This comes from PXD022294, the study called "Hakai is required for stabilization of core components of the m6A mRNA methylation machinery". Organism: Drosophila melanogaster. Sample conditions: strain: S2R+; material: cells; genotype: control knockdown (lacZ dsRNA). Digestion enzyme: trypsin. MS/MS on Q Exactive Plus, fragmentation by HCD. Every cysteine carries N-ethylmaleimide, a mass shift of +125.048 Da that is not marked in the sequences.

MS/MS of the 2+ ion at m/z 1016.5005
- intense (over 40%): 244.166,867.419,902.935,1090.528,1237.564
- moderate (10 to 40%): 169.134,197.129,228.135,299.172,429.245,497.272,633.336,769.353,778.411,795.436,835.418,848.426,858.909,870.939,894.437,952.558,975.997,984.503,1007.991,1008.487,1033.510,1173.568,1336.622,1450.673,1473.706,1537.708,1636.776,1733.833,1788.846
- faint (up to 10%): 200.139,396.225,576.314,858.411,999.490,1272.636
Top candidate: LNAPVSNVM[Oxidation]GGQSQGFGQPK
Confidence: firm, 99%
PTMs: oxidation on M9
Formula: C86H138N26O29S
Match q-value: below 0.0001
Protein: RE33408p (egl, Q7YU43)
Residues: 348-367
Protein's organism: Drosophila melanogaster
Measured neutral mass: 2030.986 Da
Stretches of unproven order: L1-N2, G11-Q12, S13-Q14, G17-Q18, P19-K20
Labelled peaks: 169.134 internal PV-CO; 197.129 internal PV; 200.139 a2; 228.135 b2; 244.166 y2; 299.172 b3; 396.225 b4; 429.245 y4; 497.272 internal PVSNV; 576.314 y5; 633.336 y6; 769.353 y15++; 778.411 b8-NH3; 795.436 b8; 835.418 y17-CH4SO++; 848.426 y8; 858.411 y17-H2O++; 858.909 y17-NH3++; 867.419 y17++; 870.939 y18-CH4SO++; 902.935 y18++; 984.503 prec-CH4SO++; 999.490 b10; 1007.991 prec-NH3++; 1008.487 prec-NH3++ 13C; 1033.510 y10; 1090.528 y11; 1173.568 y12-CH4SO; 1237.564 y12; 1272.636 y13-CH4SO; 1336.622 y13; 1450.673 y14; 1473.706 y15-CH4SO; 1537.708 y15; 1636.776 y16; 1733.833 y17; 1788.846 b18